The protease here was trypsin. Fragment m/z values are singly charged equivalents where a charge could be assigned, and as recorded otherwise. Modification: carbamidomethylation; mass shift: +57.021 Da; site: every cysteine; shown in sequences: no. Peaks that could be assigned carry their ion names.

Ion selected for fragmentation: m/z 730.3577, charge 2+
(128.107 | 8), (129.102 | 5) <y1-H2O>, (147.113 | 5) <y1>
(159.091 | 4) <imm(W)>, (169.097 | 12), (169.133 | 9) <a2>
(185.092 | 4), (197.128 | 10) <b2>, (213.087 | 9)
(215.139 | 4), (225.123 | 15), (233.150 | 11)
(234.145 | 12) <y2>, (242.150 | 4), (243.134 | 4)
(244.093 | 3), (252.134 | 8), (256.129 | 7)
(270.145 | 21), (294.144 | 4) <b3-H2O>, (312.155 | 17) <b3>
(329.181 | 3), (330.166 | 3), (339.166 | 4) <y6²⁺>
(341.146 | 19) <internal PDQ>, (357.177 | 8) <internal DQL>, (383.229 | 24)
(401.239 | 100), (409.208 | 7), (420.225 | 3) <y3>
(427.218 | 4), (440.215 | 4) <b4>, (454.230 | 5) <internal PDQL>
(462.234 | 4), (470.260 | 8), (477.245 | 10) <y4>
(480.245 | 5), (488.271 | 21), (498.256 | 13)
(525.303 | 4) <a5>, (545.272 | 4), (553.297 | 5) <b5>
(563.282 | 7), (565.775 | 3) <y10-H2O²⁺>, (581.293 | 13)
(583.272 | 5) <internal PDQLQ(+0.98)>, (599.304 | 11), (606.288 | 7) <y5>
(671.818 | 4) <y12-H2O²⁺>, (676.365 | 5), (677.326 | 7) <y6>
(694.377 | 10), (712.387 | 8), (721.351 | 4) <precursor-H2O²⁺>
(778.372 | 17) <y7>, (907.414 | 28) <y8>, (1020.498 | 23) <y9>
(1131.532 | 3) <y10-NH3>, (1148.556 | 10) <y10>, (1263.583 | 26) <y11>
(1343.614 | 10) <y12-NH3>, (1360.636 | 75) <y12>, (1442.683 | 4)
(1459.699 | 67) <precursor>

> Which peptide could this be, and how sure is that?
VPDQLQ(+0.98)TAEGWSK, very strong, 99%

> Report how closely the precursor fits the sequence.
Since the calculated m/z is 730.3568, the error works out to +1.2 ppm.

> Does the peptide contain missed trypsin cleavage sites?
Missed cleavages: none.